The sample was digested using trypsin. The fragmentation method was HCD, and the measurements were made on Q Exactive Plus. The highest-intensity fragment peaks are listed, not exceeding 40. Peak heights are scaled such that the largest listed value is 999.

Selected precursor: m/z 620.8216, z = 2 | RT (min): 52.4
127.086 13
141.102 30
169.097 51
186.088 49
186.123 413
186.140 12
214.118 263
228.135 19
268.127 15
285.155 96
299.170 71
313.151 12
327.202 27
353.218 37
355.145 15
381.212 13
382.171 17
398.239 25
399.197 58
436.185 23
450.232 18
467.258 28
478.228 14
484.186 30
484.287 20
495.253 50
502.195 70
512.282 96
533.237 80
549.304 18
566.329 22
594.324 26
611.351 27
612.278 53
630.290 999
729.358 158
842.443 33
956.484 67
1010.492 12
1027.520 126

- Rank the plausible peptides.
  NVANLVPPC(+57.02)EK 0.99

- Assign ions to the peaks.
  436.185 y(3)
533.237 y(4)
630.290 y(5)
729.358 y(6)
842.443 y(7)
956.484 y(8)
1027.520 y(9)
214.118 b(2)
285.155 b(3)
399.197 b(4)
512.282 b(5)
611.351 b(6)
612.278 y(5)-18
1010.492 y(9)-17
268.127 b(3)-17
382.171 b(4)-17
495.253 b(5)-17
594.324 b(6)-17
186.123 a(2)
484.287 a(5)
186.088 int AN
228.135 int NL
299.170 int ANL
327.202 int NLV
355.145 int PPC(+57.02)
398.239 int VANL
484.186 int PPC(+57.02)E